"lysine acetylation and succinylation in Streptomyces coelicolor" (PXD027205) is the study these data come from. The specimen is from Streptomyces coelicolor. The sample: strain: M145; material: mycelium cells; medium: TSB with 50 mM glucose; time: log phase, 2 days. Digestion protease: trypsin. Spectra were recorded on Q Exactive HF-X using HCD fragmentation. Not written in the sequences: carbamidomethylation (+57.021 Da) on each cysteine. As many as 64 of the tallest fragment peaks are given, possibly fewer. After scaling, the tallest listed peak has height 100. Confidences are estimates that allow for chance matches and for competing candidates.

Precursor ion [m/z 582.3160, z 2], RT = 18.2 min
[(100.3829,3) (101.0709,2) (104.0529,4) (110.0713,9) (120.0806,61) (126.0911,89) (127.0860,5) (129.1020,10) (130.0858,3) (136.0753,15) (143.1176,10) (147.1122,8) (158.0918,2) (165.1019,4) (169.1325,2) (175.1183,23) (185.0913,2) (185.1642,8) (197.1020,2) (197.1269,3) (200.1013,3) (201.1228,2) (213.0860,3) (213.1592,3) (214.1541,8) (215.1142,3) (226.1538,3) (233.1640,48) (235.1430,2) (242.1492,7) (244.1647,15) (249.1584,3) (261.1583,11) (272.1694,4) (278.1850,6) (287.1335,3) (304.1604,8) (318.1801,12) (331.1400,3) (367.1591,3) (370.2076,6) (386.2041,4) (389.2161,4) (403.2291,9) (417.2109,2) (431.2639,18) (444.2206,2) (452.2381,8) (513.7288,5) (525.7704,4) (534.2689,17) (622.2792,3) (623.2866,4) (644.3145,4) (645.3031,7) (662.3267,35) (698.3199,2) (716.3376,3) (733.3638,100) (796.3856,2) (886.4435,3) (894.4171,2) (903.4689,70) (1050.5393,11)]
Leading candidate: LFK(+42.01)AQMVER
Conf.: 99%
Mods: acetylation on K3
Matched intensity: 81%
Bonds covered: 8 of 8
Observed mass: 1162.617 Da
Residues the ladder does not order: none
Annotated peaks:
[(100.3829,3)[?] (101.0709,2)[Imm-Q] (104.0529,4)[Imm-M] (110.0713,9)[?] (120.0806,61)[Imm-F] (126.0911,89)[Imm-K(ac)-NH3] (127.0860,5)[?] (129.1020,10)[?] (130.0858,3)[?] (136.0753,15)[?] (143.1176,10)[Imm-K(ac)] (147.1122,8)[?] (158.0918,2)[y1-NH3+] (165.1019,4)[?] (169.1325,2)[?] (175.1183,23)[y1+] (185.0913,2)[?] (185.1642,8)[?] (197.1020,2)[?] (197.1269,3)[?] (200.1013,3)[internal AQ] (201.1228,2)[?] (213.0860,3)[?] (213.1592,3)[?] (214.1541,8)[internal K(+42.01)A-CO] (215.1142,3)[?] (226.1538,3)[?] (233.1640,48)[a2+] (235.1430,2)[?] (242.1492,7)[internal K(+42.01)A] (244.1647,15)[?] (249.1584,3)[?] (261.1583,11)[b2+] (272.1694,4)[?] (278.1850,6)[?] (287.1335,3)[y2-NH3+] (304.1604,8)[y2+] (318.1801,12)[internal FK(+42.01)] (331.1400,3)[internal AQM] (367.1591,3)[?] (370.2076,6)[internal K(+42.01)AQ] (386.2041,4)[y3-NH3+] (389.2161,4)[internal FK(+42.01)A] (403.2291,9)[y3+] (417.2109,2)[?] (431.2639,18)[b3+] (444.2206,2)[?] (452.2381,8)[y7++] (513.7288,5)[?] (525.7704,4)[y8++] (534.2689,17)[y4+] (622.2792,3)[?] (623.2866,4)[?] (644.3145,4)[y5-H2O+] (645.3031,7)[y5-NH3+] (662.3267,35)[y5+] (698.3199,2)[?] (716.3376,3)[y6-NH3+] (733.3638,100)[y6+] (796.3856,2)[?] (886.4435,3)[y7-NH3+] (894.4171,2)[?] (903.4689,70)[y7+] (1050.5393,11)[y8+]]